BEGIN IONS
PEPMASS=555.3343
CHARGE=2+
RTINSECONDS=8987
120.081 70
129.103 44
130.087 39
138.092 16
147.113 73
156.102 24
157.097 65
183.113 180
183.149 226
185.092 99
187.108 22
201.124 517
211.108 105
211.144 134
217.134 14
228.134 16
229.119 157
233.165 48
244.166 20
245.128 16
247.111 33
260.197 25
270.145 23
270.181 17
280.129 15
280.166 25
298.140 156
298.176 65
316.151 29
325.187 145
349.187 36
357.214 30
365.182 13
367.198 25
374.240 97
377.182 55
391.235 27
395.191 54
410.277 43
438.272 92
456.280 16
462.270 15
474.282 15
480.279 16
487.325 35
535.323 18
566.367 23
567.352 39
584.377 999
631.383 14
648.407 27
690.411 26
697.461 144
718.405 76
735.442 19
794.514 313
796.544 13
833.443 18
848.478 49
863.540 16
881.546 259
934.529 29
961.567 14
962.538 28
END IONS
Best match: EVSPLPLNLK (very strong, 99%)
Mods: none; Calculated monoisotopic mass: 1108.6492 Da; Mass error: +4.4 ppm; Explained intensity: 80%; Backbone bonds with an ion: 8 of 9; Protein: Cytoplasmic dynein 2 heavy chain 1 (DYNC2H1, Q8NCM8); Taxon: Homo sapiens; Observed mass: 1108.654 Da
Assignments:
  129.103 y1-H2O
  130.087 y1-NH3
  147.113 y1
  157.097 internal-SP-CO
  183.149 internal-PL-CO
  185.092 internal-SP
  187.108 internal-VS
  201.124 a2
  211.108 b2-H2O
  211.144 internal-PL
  228.134 internal-LN
  229.119 b2
  260.197 y2
  280.166 internal-SPL-H2O
  298.140 b3-H2O
  298.176 internal-SPL
  316.151 b3
  325.187 internal-PLN
  357.214 y3-NH3
  374.240 y3
  395.191 b4-H2O
  438.272 internal-LPLN
  487.325 y4
  535.323 internal-PLPLN
  567.352 y5-NH3
  584.377 y5
  648.407 internal-PLPLNL
  697.461 y6
  794.514 y7
  833.443 b8-NH3
  863.540 y8-H2O
  881.546 y8

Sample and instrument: The sample was obtained from Homo sapiens. Sample details: strain: HEK293T; material: cells; method: Q Exactive, data-dependent MS/MS. Protein cleavage by trypsin. Fragmentation technique: HCD.